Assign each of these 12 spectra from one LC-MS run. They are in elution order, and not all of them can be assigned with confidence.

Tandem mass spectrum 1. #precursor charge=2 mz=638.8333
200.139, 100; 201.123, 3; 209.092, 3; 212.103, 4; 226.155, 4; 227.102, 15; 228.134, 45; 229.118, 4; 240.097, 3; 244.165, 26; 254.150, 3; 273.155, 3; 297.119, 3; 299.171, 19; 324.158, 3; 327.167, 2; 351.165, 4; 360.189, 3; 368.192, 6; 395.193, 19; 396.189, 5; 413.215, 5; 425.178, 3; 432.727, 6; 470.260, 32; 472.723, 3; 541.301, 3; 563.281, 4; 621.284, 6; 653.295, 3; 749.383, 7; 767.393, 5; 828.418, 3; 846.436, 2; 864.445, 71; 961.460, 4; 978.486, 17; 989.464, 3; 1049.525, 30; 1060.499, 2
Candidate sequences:
  [Carbamidomethyl]-GLANPEPAPEPK, probability 0.70
Matched peaks: 200.139: a(2), 864.445: y(8), 228.134: b(2), 470.260: y(4), 1049.525: y(10), 244.165: y(2), 395.193: int PEPA, 299.171: b(3), 978.486: y(9), 227.102: int PE, 749.383: y(7)-H2O, 621.284: int PEPAPE, 432.727: y(8)++, 413.215: b(4), 767.393: y(7), 396.189: b(4)-NH3, 226.155: y(2)-H2O, 961.460: y(9)-NH3, 212.103: int NP, 541.301: y(5), 324.158: int PEP, 209.092: int PE-H2O, 846.436: y(8)-H2O

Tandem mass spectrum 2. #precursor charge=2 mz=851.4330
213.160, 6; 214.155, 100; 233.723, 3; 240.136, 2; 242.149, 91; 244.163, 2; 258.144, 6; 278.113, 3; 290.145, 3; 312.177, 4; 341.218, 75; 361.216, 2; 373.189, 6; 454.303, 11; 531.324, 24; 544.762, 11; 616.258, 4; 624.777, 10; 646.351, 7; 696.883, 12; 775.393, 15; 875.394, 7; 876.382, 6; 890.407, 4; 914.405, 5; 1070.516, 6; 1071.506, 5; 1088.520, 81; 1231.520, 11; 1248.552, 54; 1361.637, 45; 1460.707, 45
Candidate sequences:
  [Carbamidomethyl]-AIVIC[Carbamidomethyl]PTDEDLKDR, probability 0.70
Matched peaks: 214.155: a(2), 242.149: b(2), 1088.520: y(9), 341.218: b(3), 1248.552: y(10), 1460.707: y(12), 1361.637: y(11), 531.324: y(4), 775.393: y(6), 544.762: y(9)++, 1231.520: y(10)-NH3, 454.303: b(4), 624.777: y(10)++, 646.351: y(5), 1070.516: y(9)-H2O, 373.189: int VIC[Carbamidomethyl], 213.160: int IV, 1071.506: y(9)-NH3, 616.258: y(10)-NH3++, 890.407: y(7), 290.145: y(2)

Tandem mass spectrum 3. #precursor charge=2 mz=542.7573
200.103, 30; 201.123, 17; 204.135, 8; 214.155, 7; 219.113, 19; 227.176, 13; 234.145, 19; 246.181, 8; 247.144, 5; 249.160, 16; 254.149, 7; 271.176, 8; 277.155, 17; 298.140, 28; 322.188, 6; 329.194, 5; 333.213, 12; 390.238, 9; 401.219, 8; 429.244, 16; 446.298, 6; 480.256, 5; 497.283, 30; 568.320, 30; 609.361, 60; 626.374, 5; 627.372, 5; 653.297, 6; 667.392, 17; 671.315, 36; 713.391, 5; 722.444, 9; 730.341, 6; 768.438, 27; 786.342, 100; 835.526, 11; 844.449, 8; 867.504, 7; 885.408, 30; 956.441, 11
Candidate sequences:
  GAAVDE[Carbamidomethyl]YFR, probability 0.75
Matched peaks: 786.342: y(5), 671.315: y(4), 200.103: b(3), 885.408: y(6), 956.441: y(7), 653.297: y(4)-H2O, 322.188: y(2)

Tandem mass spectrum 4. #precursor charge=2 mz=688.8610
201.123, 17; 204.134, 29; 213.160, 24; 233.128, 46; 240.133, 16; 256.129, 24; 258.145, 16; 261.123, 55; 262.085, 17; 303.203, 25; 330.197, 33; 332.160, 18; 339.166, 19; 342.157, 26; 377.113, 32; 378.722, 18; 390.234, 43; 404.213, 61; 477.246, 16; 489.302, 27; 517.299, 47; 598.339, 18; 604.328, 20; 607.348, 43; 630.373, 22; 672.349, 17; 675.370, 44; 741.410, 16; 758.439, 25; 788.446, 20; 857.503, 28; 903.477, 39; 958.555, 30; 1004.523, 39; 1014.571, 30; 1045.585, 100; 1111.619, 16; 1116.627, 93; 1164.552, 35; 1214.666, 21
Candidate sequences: unidentified

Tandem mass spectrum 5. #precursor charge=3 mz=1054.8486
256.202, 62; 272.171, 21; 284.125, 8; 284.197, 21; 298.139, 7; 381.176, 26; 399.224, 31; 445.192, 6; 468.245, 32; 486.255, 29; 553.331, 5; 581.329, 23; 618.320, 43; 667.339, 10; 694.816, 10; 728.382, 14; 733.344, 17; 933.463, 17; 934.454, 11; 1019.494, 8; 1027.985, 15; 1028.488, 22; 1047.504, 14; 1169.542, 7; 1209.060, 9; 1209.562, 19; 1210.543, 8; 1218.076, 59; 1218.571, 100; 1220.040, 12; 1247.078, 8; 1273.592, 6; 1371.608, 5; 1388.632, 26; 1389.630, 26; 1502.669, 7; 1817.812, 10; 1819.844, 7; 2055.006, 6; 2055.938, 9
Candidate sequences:
  [Carbamidomethyl]-LLDSLEPPGEPGPSTNIPENDTVDGREEK, probability 0.35
Matched peaks: 1218.571: y(23)++ isotope, 256.202: a(2), 1218.076: y(23)++, 618.320: y(5), 468.245: b(4)-H2O, 399.224: b(3), 486.255: b(4), 1389.630: y(12) isotope, 381.176: int EPPG, 1388.632: y(12), 581.329: b(5)-H2O, 1028.488: y(19)++ isotope, 284.197: b(2), 1209.562: y(23)-NH3++, 733.344: y(6), 933.463: y(8), 1027.985: y(19)++, 728.382: b(6), 694.816: y(12)++, 1209.060: y(23)-H2O++, 284.125: int PGE, 1169.542: y(22)++, 1273.592: y(24)-H2O++, 445.192: int DSLE, 1371.608: y(12)-NH3

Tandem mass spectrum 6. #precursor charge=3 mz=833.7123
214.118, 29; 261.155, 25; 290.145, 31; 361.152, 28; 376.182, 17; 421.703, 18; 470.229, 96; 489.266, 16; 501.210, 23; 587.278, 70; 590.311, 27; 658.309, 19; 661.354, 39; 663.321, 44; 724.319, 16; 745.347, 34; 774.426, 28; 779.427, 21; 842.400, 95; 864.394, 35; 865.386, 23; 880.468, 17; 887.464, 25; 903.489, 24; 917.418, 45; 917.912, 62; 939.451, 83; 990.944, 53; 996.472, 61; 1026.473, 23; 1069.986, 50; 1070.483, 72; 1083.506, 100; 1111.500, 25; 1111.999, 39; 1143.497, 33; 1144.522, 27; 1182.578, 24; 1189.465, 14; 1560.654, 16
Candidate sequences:
  NVM[Oxidation]SAFGLTDDQVSGPPSAPAEDR, carrying a sodium ion in place of a proton (+21.982 Da) at an undetermined site, probability 0.90
Taxon: Homo sapiens
Matched peaks: 1083.506: y(11), 470.229: y(9)++, 842.400: y(8), 939.451: y(9), 1070.483: y(21)++ isotope, 587.278: y(5), 917.912: y(18)++ isotope, 996.472: y(10), 990.944: y(19)++, 1069.986: y(21)++, 917.418: y(18)++, 1111.999: y(22)-CH4SO++ isotope, 745.347: y(7), 1143.497: y(22)++, 290.145: y(2), 214.118: b(2), 361.152: b(3), 1111.500: y(22)-CH4SO++, 1182.578: y(12), 1026.473: y(20)++, 501.210: b(5)-H2O, 658.309: y(6), 421.703: y(8)++, 1560.654: b(15), 724.319: y(14)++, 1189.465: b(11)

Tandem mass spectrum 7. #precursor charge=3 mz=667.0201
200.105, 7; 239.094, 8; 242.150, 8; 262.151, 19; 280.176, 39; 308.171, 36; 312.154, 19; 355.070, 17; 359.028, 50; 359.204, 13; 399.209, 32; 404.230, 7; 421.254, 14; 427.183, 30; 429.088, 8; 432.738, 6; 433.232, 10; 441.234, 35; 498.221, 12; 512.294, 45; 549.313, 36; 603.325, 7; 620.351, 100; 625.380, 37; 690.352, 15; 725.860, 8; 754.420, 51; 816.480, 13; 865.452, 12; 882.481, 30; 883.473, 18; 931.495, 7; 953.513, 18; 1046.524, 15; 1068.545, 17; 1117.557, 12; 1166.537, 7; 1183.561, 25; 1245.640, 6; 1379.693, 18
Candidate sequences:
  [Carbamidomethyl]-HLLQAPVDDAQEILHSR, probability 0.45
  H[Carbamidomethyl]LLQAPVDDAQEILHSR, probability 0.25
Matched peaks for the leading candidate: 620.351: b(5), 754.420: y(6), 512.294: y(4), 280.176: a(2), 625.380: y(5), 549.313: b(4), 308.171: b(2), 399.209: y(3), 882.481: y(7), 427.183: int PVDD, 1183.561: y(10), 312.154: int PVD, 262.151: y(2), 953.513: y(8), 1379.693: y(12), 1068.545: y(9), 690.352: y(12)++, 1046.524: b(9), 421.254: b(3), 359.204: b(6)++, 816.480: b(7), 498.221: int PVDDA, 1117.557: b(10), 865.452: y(7)-NH3, 433.232: y(7)-NH3++, 725.860: y(13)++, 242.150: int LQ, 603.325: b(5)-NH3, 200.105: int QA, 931.495: b(8), 1166.537: y(10)-NH3, 432.738: y(7)-H2O++, 1245.640: b(11)

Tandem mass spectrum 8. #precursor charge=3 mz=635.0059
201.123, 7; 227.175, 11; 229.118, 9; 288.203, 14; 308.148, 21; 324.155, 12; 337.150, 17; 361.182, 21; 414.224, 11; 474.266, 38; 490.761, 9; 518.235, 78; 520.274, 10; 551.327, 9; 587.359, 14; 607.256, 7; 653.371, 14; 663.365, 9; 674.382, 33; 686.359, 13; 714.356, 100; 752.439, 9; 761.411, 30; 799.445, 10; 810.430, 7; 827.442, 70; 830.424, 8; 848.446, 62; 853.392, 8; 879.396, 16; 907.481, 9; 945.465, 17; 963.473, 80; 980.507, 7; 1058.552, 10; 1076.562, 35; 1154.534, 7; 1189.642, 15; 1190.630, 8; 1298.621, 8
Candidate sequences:
  HGPPEPVLLDSSSILADR, probability 0.99
Modifications: none
Molecular formula: C83H135N23O28
Taxon: Homo sapiens
Matched peaks: 714.356: b(7), 963.473: y(9), 518.235: b(5), 827.442: b(8), 848.446: y(8), 474.266: y(4), 1076.562: y(10), 674.382: y(6), 761.411: y(7), 308.148: b(6)++, 361.182: y(3), 945.465: y(9)-H2O, 1189.642: y(11), 686.359: a(7), 324.155: int PPE, 414.224: b(8)++, 227.175: int LL, 799.445: a(8), 520.274: int PPEPV, 1058.552: y(10)-H2O, 229.118: int LD, 201.123: int SI

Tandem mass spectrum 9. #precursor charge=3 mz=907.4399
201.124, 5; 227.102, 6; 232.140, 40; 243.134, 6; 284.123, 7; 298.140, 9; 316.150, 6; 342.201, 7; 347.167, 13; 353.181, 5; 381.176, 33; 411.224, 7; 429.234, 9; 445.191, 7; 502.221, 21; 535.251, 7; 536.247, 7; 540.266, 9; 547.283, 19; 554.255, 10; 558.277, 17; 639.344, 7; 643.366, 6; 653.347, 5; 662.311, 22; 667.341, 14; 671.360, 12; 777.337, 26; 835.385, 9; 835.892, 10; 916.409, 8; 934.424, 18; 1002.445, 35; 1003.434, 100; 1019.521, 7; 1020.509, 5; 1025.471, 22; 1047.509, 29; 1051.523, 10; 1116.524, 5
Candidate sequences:
  LLDSLEPPGEPGPSTNIPEN[Deamidated]DTVDGR, probability 0.90
Modifications: deamidation on N20
Molecular formula: C115H182N30O46
Taxon: Homo sapiens
Matched peaks: 1003.434: y(9), 232.140: y(2), 381.176: int EPPG, 777.337: y(7), 662.311: y(6), 1025.471: y(20)++, 502.221: y(9)++, 547.283: y(5), 347.167: y(3), 671.360: b(6), 835.892: y(16)++ isotope, 1051.523: b(10), 554.255: int PGPSTN, 429.234: b(4), 298.140: int LDS-H2O, 835.385: y(16)++, 445.191: int DSLE, 284.123: int PGE, 411.224: b(4)-H2O, 535.251: int PPGEPG, 342.201: b(3), 227.102: int EP, 316.150: int LDS, 643.366: a(6), 243.134: int LE, 653.347: b(6)-H2O, 201.124: int SL, 1116.524: y(10)

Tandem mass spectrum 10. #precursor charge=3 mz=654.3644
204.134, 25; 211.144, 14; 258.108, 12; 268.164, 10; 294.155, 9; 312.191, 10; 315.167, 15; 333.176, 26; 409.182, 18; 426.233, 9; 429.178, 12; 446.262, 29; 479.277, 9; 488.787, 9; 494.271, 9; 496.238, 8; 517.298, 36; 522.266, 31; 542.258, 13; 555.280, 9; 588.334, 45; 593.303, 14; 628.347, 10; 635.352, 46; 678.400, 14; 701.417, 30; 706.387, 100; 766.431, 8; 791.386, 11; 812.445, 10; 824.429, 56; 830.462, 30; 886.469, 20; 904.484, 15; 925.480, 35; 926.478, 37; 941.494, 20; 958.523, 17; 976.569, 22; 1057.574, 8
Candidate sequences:
  GHVDILAPTVQELAALE[Carbamidomethyl]K, probability 0.50
  GHVDILAPTVQELAALEK[Carbamidomethyl], probability 0.20
Matched peaks for the leading candidate: 706.387: b(7), 635.352: b(6), 588.334: y(5), 517.298: y(4), 522.266: b(5), 830.462: y(7), 701.417: y(6), 446.262: y(3), 333.176: y(2), 886.469: b(9)-H2O, 941.494: y(8)-NH3, 409.182: b(4), 958.523: y(8), 315.167: y(2)-H2O, 904.484: b(9), 258.108: int QE, 812.445: y(7)-H2O, 628.347: y(11)++, 555.280: int PTVQE, 294.155: b(3), 494.271: a(5), 426.233: int PTVQ

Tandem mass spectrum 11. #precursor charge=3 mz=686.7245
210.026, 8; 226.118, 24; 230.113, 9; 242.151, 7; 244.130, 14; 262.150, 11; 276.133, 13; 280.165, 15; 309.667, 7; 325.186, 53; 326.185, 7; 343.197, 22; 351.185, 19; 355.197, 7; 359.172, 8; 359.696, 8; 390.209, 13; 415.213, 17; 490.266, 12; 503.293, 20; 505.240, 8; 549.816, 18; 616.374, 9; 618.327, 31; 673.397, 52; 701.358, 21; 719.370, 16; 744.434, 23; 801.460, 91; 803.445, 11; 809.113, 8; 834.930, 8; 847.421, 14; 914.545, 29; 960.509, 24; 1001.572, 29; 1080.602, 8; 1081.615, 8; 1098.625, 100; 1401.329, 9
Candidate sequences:
  [Carbamidomethyl]-VSVFQTQLPSLGAGLLQSR, probability 0.40
Matched peaks: 1098.625: y(11), 801.460: y(8), 325.186: b(3)-H2O, 673.397: y(6), 618.327: b(5), 914.545: y(9), 1001.572: y(10), 960.509: b(8), 226.118: b(2)-H2O, 744.434: y(7), 343.197: b(3), 701.358: b(6)-H2O, 503.293: y(4), 549.816: y(11)++, 719.370: b(6), 847.421: b(7), 244.130: b(2), 390.209: y(3), 276.133: int FQ, 490.266: b(4), 262.150: y(2), 616.374: y(5), 230.113: int QT, 1081.615: y(11)-NH3, 505.240: int FQTQ, 1080.602: y(11)-H2O, 355.197: int PSLG, 242.151: int QL

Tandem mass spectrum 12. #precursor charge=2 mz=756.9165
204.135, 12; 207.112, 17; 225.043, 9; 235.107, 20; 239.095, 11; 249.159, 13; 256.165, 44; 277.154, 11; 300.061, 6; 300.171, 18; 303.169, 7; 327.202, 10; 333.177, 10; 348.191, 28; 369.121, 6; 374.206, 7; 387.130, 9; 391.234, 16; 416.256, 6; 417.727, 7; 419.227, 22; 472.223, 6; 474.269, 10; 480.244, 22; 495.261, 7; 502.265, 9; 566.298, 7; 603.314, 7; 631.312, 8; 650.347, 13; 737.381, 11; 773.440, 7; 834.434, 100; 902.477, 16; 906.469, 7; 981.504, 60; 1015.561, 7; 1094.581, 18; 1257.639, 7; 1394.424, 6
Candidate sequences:
  AIAYLFPSGLFEK[Carbamidomethyl], probability 0.45
  AIAYLFPSGLFE[Carbamidomethyl]K, probability 0.30
Matched peaks for the leading candidate: 834.434: y(7), 981.504: y(8), 256.165: b(3), 348.191: int IAY, 480.244: y(3), 419.227: b(4), 235.107: int AY, 1094.581: y(9), 207.112: int AY-CO, 391.234: a(4), 902.477: b(9)-H2O, 650.347: y(5), 249.159: int YL-CO, 204.135: y(1), 277.154: int YL, 737.381: y(6), 333.177: y(2), 502.265: int PSGLF, 631.312: int PSGLFE, 495.261: int AYLF, 1015.561: b(10)-H2O, 417.727: y(7)++, 1257.639: y(10)

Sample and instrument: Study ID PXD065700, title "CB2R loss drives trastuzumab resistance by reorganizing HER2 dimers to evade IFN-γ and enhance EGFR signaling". The biological source of the sample is Homo sapiens. Cell lysis in GST buffer, co-immunoprecipitation (G-Sepharose or anti-HA beads), SDS-PAGE, in-gel trypsin digestion; nano Easy-nLC 1000 C18, 102-min gradient, Q Exactive DDA top 15; Mascot/Proteome Discoverer search. Digest: trypsin. Spectra from Q Exactive, fragmentation method HCD.